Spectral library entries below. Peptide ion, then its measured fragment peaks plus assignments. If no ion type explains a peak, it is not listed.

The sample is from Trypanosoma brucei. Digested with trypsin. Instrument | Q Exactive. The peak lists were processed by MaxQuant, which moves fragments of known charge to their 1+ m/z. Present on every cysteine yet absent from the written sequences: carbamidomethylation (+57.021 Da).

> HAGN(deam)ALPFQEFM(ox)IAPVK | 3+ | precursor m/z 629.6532
101.072 140 immonium Q
102.056 99 immonium E
104.053 40 immonium M
110.072 145 immonium H
120.081 466 immonium F
129.103 207 y1-18
130.087 123 y1-17
147.113 223 y1
159.077 149 internal N(deam)A-28
169.134 116 internal PV-28
187.071 80 internal N(deam)A
197.129 91 internal PV
209.104 137 b2
217.134 168 internal PF-28
245.128 95 internal PF
331.667 41 b7^2+
343.235 320 y3
373.187 153 internal PFQ
381.150 67 b4
414.272 191 y4
452.189 260 b5
502.229 83 internal PFQE
527.353 41 y5
537.278 118 a6
565.275 999 b6
757.463 31 y7-64
809.390 98 b8
821.460 89 y7
950.499 78 y8
Probability: 0.98